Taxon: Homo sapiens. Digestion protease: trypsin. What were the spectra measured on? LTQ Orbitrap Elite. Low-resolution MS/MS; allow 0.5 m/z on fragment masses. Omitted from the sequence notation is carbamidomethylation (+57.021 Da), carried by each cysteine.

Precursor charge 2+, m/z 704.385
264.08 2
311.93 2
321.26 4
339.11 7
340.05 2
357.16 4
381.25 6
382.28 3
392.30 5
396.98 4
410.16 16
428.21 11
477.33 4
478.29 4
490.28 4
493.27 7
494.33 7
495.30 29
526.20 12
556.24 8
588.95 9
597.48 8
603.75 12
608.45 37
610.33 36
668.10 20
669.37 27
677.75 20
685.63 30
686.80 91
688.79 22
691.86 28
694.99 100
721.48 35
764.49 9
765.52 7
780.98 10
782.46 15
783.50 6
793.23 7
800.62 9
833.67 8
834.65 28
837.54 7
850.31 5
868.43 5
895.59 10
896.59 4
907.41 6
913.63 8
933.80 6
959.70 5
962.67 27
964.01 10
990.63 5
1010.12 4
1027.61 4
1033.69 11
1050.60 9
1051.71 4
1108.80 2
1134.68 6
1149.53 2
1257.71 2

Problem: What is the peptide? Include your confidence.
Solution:
1) EGSTAQLIINTEK(+4) [99%]

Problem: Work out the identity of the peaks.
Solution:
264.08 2 unassigned
311.93 2 unassigned
321.26 4 unassigned
339.11 7 unassigned
340.05 2 unassigned
357.16 4 b4-H2O
381.25 6 y3
382.28 3 unassigned
392.30 5 unassigned
396.98 4 unassigned
410.16 16 unassigned
428.21 11 b5-H2O
477.33 4 y4-H2O
478.29 4 unassigned
490.28 4 unassigned
493.27 7 unassigned
494.33 7 unassigned
495.30 29 y4
526.20 12 unassigned
556.24 8 b6-H2O
588.95 9 unassigned
597.48 8 unassigned
603.75 12 unassigned
608.45 37 y5
610.33 36 unassigned
668.10 20 unassigned
669.37 27 b7-H2O
677.75 20 unassigned
685.63 30 unassigned
686.80 91 unassigned
688.79 22 unassigned
691.86 28 unassigned
694.99 100 precursor-H2O^2+
721.48 35 y6
764.49 9 unassigned
765.52 7 unassigned
780.98 10 unassigned
782.46 15 b8-H2O
783.50 6 unassigned
793.23 7 unassigned
800.62 9 b8
833.67 8 unassigned
834.65 28 y7
837.54 7 unassigned
850.31 5 unassigned
868.43 5 unassigned
895.59 10 b9-H2O
896.59 4 unassigned
907.41 6 unassigned
913.63 8 b9
933.80 6 unassigned
959.70 5 unassigned
962.67 27 y8
964.01 10 unassigned
990.63 5 unassigned
1010.12 4 unassigned
1027.61 4 b10
1033.69 11 y9
1050.60 9 unassigned
1051.71 4 unassigned
1108.80 2 unassigned
1134.68 6 y10
1149.53 2 unassigned
1257.71 2 b12

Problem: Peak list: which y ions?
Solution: y3, y4, y5, y6, y7, y8, y9 and y10.

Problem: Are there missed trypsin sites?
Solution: Missed cleavages: none.

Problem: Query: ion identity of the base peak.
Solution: That peak, m/z 694.99, is precursor-H2O^2+: the whole peptide after loss of water.

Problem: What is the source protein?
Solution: AP-3 complex subunit beta-1 (AP3B1, O00203), residues 1064 to 1076.